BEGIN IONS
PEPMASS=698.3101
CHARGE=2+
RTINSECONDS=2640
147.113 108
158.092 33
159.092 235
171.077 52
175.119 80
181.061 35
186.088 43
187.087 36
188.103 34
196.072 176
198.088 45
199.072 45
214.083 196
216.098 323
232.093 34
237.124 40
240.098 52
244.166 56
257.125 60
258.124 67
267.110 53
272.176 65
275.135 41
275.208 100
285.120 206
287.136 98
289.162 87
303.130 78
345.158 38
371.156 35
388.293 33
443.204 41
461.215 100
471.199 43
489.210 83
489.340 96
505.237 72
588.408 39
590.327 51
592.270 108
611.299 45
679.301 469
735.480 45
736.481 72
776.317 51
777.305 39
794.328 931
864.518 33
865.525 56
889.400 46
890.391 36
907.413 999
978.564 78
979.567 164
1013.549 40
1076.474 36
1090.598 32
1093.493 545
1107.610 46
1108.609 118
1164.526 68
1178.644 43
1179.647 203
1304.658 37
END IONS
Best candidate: GSSAWLDSSSENR
How sure: 0.99
Theoretical neutral mass: 1394.6062 Da
Mass error: -0.4 ppm
Share of listed intensity explained: 63%
Backbone bonds with an ion: 9 of 12
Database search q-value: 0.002
Species: Homo sapiens
Order not shown by the fragments: G1-S3, S10-E11
Explained peaks: 158.092 = y1-NH3+; 159.092 = imm. W; 175.119 = y1+; 214.083 = b3-H2O+; 232.093 = b3+; 258.124 = int AW; 275.135 = a4+; 285.120 = b4-H2O+; 289.162 = y2+; 303.130 = b4+; 345.158 = int SAW; 461.215 = a5+; 471.199 = b5-H2O+; 489.210 = b5+; 505.237 = y4+; 592.270 = y5+; 679.301 = y6+; 776.317 = y7-H2O+; 777.305 = y7-NH3+; 794.328 = y7+; 889.400 = y8-H2O+; 890.391 = y8-NH3+; 907.413 = y8+; 1076.474 = y9-NH3+; 1093.493 = y9+; 1164.526 = y10+

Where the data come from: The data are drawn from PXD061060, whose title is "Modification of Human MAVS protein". The specimen is from Homo sapiens. Sample conditions: strain: HEK293; material: immunoprecipitated MAVS protein gel band; genotype: MAVS overexpression (plasmid transfection); time: 24 h after transfection; extract: MAVS immunoprecipitation, in-gel trypsin digest. Digestion: trypsin. Fragmentation: HCD; instrument: Orbitrap Exploris 480.